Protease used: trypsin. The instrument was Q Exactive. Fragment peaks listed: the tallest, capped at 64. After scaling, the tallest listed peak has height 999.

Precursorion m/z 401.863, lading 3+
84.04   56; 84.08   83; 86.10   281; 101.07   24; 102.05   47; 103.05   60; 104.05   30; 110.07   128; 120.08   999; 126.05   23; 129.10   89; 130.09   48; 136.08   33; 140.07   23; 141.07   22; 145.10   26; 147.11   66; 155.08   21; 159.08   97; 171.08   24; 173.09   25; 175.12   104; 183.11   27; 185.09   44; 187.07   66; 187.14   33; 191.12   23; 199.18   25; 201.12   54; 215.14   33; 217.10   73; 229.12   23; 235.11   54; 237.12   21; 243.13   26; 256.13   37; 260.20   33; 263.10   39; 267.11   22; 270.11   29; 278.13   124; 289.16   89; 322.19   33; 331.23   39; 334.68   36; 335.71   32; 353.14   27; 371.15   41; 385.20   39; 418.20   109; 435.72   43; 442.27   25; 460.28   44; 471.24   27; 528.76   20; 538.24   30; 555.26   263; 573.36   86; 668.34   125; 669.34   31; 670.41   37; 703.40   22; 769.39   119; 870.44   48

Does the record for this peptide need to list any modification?
No modification to report.

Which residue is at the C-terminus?
Arginine (R).

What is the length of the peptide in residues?
Length: 10 residues.

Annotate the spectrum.
175.12: y1; 289.16: y2; 418.20: y3; 555.26: y4; 278.13: y4 2+; 668.34: y5; 334.68: y5 2+; 769.39: y6; 385.20: y6 2+; 870.44: y7; 435.72: y7 2+; 471.24: y8 2+; 528.76: y9 2+; 263.10: b2; 538.24: y4-NH3; 235.11: a2; 145.10: AT-CO internal; 155.08: AT-H2O internal; 159.08: DA-CO internal; 173.09: AT internal; 187.07: DA internal; 187.14: TL-CO internal; 215.14: TL internal; 267.11: HE internal; 84.04: imm E-H2O; 86.10: imm L/I; 102.05: imm E; 110.07: imm H; 120.08: imm F

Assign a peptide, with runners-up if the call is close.
FDATTLHENR
Posterior probability: 0.99

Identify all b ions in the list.
b2.

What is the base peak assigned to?
m/z 120.08 represents imm F, namely the immonium ion of phenylalanine.